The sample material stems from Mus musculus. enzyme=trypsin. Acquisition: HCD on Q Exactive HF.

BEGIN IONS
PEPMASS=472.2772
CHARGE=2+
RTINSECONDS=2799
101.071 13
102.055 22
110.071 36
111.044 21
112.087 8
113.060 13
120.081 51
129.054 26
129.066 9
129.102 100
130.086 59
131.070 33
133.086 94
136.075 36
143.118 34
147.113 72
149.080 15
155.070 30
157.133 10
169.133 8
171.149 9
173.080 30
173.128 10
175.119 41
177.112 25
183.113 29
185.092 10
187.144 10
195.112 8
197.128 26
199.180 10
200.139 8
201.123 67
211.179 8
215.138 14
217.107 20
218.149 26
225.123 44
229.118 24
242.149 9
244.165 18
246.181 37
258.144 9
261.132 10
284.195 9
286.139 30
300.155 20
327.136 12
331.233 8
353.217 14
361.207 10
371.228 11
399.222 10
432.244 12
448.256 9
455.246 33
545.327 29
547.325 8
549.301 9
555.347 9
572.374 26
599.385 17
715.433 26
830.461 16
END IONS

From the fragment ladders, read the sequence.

The precursor at m/z 472.2772, charge 2+, has a neutral mass of 942.540 Da.

Start at 19.018 (water plus a proton) and follow the y series from the C-terminus:
y1 147.113: +128.095 = K
y2 246.181: +99.068 = V
y3 361.207: +115.026 = D
y4 432.244: +71.037 = A
y5 545.327: +113.083 = L/I
y7 715.433: +170.106 = a gap that may be A + V, or G + L/I (this step gives no order)
y8 830.461: +115.028 = D
From the last y ion to the intact peptide (MH+): 113.09 = L/I

From a start of one proton (1.007), the b ions read from the N-terminal end:
b2 229.118: +228.111 = a gap that may be D + L/I, or E + V, or M + P (this step gives no order)
b3 286.139: +57.021 = G
b4 399.222: +113.083 = L/I

The peptide matched here is LDGIIADVK; its mass is calculated as 942.539 Da. The ladders do not distinguish L from I.

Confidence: 0.99
Annotation: 147.113 [y1 +K] | 246.181 [y2 +V] | 361.207 [y3 +D] | 432.244 [y4 +A] | 545.327 [y5 +I] | 715.433 [y7 +GI] | 830.461 [y8 +D] | 229.118 [b2 +LD] | 286.139 [b3 +G] | 399.222 [b4 +I] | 129.102 [y1-H2O] | 130.086 [y1-NH3] | 201.123 [a2] | 258.144 [a3] | 371.228 [a4] | 284.195 [internal-GII] | 300.155 [internal-IAD]